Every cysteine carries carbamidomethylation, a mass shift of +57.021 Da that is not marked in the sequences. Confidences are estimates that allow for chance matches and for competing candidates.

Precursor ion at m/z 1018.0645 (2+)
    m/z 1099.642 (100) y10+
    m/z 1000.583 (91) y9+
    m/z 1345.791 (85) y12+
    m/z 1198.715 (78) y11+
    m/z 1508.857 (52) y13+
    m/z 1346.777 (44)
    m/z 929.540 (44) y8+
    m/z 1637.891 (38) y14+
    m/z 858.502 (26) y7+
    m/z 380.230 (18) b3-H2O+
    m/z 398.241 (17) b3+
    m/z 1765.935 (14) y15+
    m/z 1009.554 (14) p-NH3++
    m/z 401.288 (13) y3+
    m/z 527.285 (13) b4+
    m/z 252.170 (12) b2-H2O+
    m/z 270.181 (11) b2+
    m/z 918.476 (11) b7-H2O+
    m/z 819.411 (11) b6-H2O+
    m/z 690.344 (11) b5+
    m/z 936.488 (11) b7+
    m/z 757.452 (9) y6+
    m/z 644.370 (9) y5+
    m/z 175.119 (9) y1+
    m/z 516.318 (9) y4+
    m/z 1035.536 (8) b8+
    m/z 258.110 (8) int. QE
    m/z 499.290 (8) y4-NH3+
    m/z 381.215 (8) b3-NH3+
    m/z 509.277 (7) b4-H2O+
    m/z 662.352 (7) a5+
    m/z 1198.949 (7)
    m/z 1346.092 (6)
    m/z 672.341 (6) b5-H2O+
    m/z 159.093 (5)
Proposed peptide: [Formyl]-LKQEYFVVAATLQDIIR, 0.85
PTMs: formylation on the N-terminus
Error: -0.3 ppm
Explained intensity: 92%
Cleavages seen: 14 of 16
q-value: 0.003
Observed mass: 2034.114 Da
Order not fixed by the main ion series: L1-K2

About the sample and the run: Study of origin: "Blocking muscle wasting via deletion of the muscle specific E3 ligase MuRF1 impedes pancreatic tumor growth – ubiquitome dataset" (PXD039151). Species sampled: Mus musculus. Experimental condition: material: tibialis anterior muscle (pooled); extract: diGly (K-ε-GG) ubiquitin remnant peptide enrichment. Digestion: trypsin. Instrument: Orbitrap Fusion Lumos (fragmentation by HCD).